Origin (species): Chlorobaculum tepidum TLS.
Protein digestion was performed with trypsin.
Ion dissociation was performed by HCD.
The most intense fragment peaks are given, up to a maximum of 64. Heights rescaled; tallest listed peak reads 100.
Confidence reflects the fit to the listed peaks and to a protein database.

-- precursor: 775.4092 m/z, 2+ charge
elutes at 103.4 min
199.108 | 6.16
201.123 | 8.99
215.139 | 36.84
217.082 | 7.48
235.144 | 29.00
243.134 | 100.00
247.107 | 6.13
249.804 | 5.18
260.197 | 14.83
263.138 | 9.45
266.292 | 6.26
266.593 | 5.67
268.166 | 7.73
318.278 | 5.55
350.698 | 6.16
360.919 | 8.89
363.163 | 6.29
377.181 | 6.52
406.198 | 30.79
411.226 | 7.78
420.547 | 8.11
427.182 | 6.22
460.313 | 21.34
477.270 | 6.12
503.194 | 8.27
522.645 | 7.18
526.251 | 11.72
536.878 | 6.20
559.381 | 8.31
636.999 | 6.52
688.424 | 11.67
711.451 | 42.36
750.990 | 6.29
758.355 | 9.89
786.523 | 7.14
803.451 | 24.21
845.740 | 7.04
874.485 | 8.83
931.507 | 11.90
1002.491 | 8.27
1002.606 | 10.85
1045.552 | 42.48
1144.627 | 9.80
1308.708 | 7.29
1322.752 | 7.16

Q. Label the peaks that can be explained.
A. {"201.123": "int VT", "215.139": "a2", "235.144": "int YV-28", "243.134": "b2", "260.197": "y2", "263.138": "int YV", "377.181": "int YVN", "406.198": "b3", "460.313": "y4", "559.381": "y5", "688.424": "y6", "803.451": "y7", "874.485": "y8", "931.507": "y9", "1045.552": "y10", "1144.627": "y11"}

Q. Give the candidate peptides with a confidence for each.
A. IEYVNGAN[Deamidated]EVTVLK 0.99